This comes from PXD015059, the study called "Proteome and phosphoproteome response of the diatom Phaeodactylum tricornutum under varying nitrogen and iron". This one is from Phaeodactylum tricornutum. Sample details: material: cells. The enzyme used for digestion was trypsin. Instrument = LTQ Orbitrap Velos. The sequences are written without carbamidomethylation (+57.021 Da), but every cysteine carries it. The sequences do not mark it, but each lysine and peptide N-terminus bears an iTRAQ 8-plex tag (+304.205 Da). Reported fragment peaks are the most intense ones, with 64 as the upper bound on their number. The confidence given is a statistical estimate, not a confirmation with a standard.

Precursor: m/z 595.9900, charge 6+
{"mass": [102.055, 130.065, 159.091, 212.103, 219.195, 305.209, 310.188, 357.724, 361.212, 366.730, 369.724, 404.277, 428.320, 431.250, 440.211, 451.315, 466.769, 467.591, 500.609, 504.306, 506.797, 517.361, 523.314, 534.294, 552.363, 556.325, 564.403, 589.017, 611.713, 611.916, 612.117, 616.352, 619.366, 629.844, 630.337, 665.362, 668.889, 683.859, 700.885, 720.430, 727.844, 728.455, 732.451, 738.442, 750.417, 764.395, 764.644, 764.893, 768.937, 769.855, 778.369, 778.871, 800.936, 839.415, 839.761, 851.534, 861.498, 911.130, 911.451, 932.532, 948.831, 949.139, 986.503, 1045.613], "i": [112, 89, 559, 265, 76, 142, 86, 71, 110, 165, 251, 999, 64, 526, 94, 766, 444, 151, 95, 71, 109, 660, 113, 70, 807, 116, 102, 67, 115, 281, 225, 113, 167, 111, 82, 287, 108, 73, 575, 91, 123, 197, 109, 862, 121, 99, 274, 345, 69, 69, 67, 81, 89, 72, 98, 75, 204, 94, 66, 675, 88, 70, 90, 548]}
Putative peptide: VIPNLDVFRPADAEETVAAM[+15.9949]VHSVTHK 90%
PTMs: oxidation on M20 | Formula: C144[13C]14H256N42[15N]2O47S | Theoretical neutral mass: 3569.9126 Da | Share of listed intensity explained: 35% | Backbone bonds with an ion: 12 of 26 | Precursor neutral mass: 3569.896 Da | Residues whose order the peaks leave open: L5-E15, H22-H26
Assigned peaks: [(102.055, "immonium E"), (305.209, "intact tag"), (404.277, "b1"), (440.211, "PNLD internal"), (451.315, "y1"), (467.591, "y10^3"), (500.609, "y11^3"), (506.797, "y6^2"), (517.361, "b2"), (534.294, "y12^3"), (556.325, "y7^2"), (629.844, "y8^2"), (665.362, "y9^2"), (700.885, "y10^2"), (728.455, "b4"), (750.417, "y11^2"), (768.937, "y12-CH4SO^2"), (800.936, "y12^2"), (986.503, "y24^3")]